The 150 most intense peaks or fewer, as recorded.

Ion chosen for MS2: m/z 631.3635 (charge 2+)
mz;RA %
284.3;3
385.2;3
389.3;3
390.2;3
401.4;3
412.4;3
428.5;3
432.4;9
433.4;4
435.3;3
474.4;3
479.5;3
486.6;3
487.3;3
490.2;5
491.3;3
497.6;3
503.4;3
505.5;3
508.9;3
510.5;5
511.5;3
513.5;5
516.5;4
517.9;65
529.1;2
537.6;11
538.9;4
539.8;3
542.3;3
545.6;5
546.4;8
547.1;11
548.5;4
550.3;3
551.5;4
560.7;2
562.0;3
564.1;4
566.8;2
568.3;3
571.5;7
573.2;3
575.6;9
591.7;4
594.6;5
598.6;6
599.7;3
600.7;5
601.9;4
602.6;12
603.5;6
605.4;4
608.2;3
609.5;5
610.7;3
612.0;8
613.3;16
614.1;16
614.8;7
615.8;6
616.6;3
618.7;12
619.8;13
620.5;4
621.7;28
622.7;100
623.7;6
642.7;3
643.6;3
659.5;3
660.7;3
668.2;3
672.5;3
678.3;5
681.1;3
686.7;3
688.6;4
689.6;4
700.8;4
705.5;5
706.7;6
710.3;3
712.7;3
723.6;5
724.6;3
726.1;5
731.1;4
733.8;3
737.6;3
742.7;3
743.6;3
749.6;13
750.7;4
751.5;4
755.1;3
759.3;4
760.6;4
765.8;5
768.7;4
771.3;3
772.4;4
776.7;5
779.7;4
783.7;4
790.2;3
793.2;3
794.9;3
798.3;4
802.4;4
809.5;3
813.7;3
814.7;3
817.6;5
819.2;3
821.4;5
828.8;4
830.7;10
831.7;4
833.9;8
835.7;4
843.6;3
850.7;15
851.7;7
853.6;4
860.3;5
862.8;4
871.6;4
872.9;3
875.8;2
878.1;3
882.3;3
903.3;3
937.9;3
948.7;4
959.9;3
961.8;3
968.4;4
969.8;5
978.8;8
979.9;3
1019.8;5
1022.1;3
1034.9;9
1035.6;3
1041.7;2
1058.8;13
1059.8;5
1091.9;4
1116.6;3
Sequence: GILQTFGIEVGK
Estimated probability: 98%
Modified residues: none; Calculated monoisotopic mass: 1260.7078 Da; Mass error: +3.7 ppm; Explained intensity: 27%; Bonds covered: 7 of 11
Assignments: 412.4 b4 | 432.4 y4 | 513.5 b5 | 537.6 y10-H2O^2+ | 546.4 y10^2+ | 602.6 y6 | 622.7 p-H2O^2+ | 643.6 b6-NH3 | 749.6 y7 | 750.7 y7 M+1 | 830.7 b8 | 831.7 b8 M+1 | 850.7 y8 | 851.7 y8 M+1 | 978.8 y9 | 979.9 y9 M+1 | 1041.7 b10-NH3 | 1058.8 b10 | 1059.8 b10 M+1 | 1091.9 y10

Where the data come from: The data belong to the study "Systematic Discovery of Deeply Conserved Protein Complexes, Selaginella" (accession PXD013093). Organism: Selaginella moellendorffii. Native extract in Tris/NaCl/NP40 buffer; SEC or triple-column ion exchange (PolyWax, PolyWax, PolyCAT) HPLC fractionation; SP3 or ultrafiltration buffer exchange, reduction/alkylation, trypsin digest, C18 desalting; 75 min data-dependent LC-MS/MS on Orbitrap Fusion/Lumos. Sample conditions: run type: fraction series; material: green tissue; extract: native protein extract, size exclusion chromatography; fraction: SEC fraction 12. Digestion was done with trypsin. Instrument of acquisition: Orbitrap Fusion Lumos. Low-resolution MS/MS; allow 0.5 m/z on fragment masses.